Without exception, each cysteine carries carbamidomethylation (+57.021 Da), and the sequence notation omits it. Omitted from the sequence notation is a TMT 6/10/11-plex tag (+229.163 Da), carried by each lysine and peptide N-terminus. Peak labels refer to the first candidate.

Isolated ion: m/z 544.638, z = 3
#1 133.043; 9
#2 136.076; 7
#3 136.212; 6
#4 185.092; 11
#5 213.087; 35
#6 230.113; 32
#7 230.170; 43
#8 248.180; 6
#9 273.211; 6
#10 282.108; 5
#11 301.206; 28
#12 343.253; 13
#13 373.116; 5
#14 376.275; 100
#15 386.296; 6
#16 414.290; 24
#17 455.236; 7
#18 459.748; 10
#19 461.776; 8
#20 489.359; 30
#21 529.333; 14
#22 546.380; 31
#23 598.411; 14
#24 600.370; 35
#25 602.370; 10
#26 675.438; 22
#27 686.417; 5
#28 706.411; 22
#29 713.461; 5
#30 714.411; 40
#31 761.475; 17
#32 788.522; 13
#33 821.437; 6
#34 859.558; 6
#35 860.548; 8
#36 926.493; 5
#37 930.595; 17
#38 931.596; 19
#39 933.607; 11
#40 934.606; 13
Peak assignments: 376.275 [y1] | 489.359 [y2] | 546.380 [y3] | 706.411 [y4] | 821.437 [y5] | 459.748 [y6²⁺] | 343.253 [b1] | 529.333 [b2] | 600.370 [b3] | 714.411 [b4] | 926.493 [b6] | 686.417 [a4] | 185.092 [internal PD-CO] | 213.087 [internal PD] | 373.116 [internal PDC] | 133.043 [imm C(cam)] | 230.170 [whole tag]
Shortlist:
- LWANPDCGLK | 99%
PTMs: only the fixed ones; Chemical formula: C68[13C]8H120N16[15N]2O19S; Share of listed intensity explained: 59%; Protein match: 5-methyltetrahydropteroyltriglutamate--homocysteine methyltransferase (metE, A0ABX6NJU3); Position in protein: 726-735; Species: Oceanidesulfovibrio marinus; Residues the ladder does not order: none

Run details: Sample source (organism): Oceanidesulfovibrio marinus. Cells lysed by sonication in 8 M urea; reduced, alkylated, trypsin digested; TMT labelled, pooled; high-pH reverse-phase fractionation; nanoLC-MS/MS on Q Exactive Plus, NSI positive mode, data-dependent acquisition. The sample: run type: fraction series; strain: CS1; material: cells. Cleaved with trypsin. Peptides were fragmented with HCD and the spectra were recorded on Q Exactive Plus.